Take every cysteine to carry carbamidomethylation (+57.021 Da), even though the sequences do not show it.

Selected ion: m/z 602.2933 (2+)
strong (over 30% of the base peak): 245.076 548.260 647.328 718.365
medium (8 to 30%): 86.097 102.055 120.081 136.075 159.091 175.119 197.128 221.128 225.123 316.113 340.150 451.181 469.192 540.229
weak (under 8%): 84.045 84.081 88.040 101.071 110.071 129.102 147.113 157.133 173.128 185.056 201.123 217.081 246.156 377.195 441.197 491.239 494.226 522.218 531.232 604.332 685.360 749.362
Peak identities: 84.05 is Imm-E-H2O, 86.10 is Imm-L/I, 88.04 is Imm-D, 101.07 is a1+, 102.06 is Imm-E, 175.12 is y1+, 217.08 is internal-DE-CO, 225.12 is b2-NH3+, 245.08 is internal-DE, 246.16 is y2+, 316.11 is internal-DEA, 340.15 is b3-NH3+, 377.20 is y3+, 469.19 is b4-NH3+, 491.24 is y4+, 531.23 is y5-NH3+, 540.23 is b5-NH3+, 548.26 is y5+, 647.33 is y6+, 718.37 is y7+
Top hit: QLDEAVGNMAR
Estimated probability: 99%
Other contenders: none close
Elemental formula: C48H82N16O18S
Precursor mass error: +0.6 ppm
Explained intensity: 75%
Bond coverage: 7 of 10
Protein: Uncharacterized protein (JEQ12_019975, A0A6P3TAY9)
Location: 839-849
Protein's organism: Ovis aries
Stretches of unproven order: Q1-E4

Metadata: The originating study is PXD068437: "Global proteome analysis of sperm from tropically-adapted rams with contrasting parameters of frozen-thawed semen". The sample was sourced from Ovis aries. Sample conditions: strain: hair sheep. Proteolysis was carried out with trypsin. Analysis was carried out on Q Exactive Plus.